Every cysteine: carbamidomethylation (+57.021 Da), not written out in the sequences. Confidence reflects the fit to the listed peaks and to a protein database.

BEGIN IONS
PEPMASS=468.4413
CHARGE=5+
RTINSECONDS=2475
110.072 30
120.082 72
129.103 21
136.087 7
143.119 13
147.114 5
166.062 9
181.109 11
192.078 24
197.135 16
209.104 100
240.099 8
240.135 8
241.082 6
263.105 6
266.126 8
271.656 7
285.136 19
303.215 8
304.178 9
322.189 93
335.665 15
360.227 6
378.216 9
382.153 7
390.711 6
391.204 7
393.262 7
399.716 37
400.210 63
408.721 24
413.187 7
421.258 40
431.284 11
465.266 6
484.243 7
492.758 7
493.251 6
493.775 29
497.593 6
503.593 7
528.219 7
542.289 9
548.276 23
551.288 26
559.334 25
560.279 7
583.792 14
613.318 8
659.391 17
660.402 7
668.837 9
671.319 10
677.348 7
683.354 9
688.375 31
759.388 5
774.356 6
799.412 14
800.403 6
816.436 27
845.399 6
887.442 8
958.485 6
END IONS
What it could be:
* AHLVFDFHQAVDGLQEVQRQ picked at isotope +1: fair
* AHLVFDFHQAVDGLQEVQRQ[Deamidated]: speculative
Source protein: Adenylosuccinate synthetase isozyme 1 (ADSS1, Q8N142)
Protein positions: 134-153
Taxon: Homo sapiens
Neutral mass: 2337.170 Da (M+1 peak)
Annotation (first sequence):
- imm. H, 110.072
- imm. F, 120.082
- a2, 181.109
- b2, 209.104
- b3-H2O, 304.178
- b3, 322.189
- int LVF, 360.227
- a4, 393.262
- b4, 421.258
- b8^2, 484.243
- int DFHQ, 528.219
- b9^2, 548.276
- b15^3, 560.279
- b10^2, 583.792
- y11-NH3^2, 613.318
- y12-NH3^2, 677.348
- b6, 683.354

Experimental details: Organism(s): Homo sapiens. Fragmentation mode: HCD.